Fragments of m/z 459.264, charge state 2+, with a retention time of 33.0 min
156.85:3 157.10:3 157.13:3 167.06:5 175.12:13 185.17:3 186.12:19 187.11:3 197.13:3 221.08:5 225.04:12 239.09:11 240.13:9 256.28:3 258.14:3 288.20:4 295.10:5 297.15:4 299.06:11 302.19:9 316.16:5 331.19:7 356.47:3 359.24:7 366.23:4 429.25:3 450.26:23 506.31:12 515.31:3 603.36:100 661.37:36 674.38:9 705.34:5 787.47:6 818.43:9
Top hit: EGKPFAIR
ID confidence: firm, 99%
Formula: C42H68N12O11 | Monoisotopic mass: 916.5131 Da | Share of listed intensity explained: 56% | Protein: Glutamate--tRNA ligase (gltX, O67271) | Position in protein: 139-146 | Measured neutral mass: 916.513 Da | Residues whose order the peaks leave open: E1-G2
Peak identities:
156.85 3 n/a
157.10 3 n/a
157.13 3 n/a
167.06 5 n/a
175.12 13 y1
185.17 3 n/a
186.12 19 internal-GK
187.11 3 n/a
197.13 3 n/a
221.08 5 n/a
225.04 12 n/a
239.09 11 n/a
240.13 9 n/a
256.28 3 n/a
258.14 3 n/a
288.20 4 y2
295.10 5 n/a
297.15 4 b3-H2O
299.06 11 n/a
302.19 9 y5²⁺
316.16 5 internal-PFA
331.19 7 n/a
356.47 3 n/a
359.24 7 y3
366.23 4 y6²⁺
429.25 3 internal-PFAI
450.26 23 precursor-H2O²⁺
506.31 12 y4
515.31 3 n/a
603.36 100 y5
661.37 36 n/a
674.38 9 n/a
705.34 5 n/a
787.47 6 n/a
818.43 9 n/a

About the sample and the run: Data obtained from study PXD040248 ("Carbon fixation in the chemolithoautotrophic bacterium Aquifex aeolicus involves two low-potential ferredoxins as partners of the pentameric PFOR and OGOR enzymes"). The sample derives from Aquifex aeolicus. Shotgun proteomic profiling of the chemolithoautotrophic hyperthermophile Aquifex aeolicus grown on hydrogen, thiosulfate and CO2, to check which carbon fixation enzymes (reverse TCA cycle, putative Wood-Ljungdahl-like pathway) are produced. These two runs are duplicate total-protein extracts prepared with the S-Trap method; there is no experimental contrast. Recorded for this sample: strain: VF5; material: cells; medium: SME mineral medium with H2/CO2 and thiosulfate; time: late exponential phase; extract: soluble fraction. The digesting enzyme was trypsin. Mass spectrometer: Q Exactive. Fragmentation method: HCD.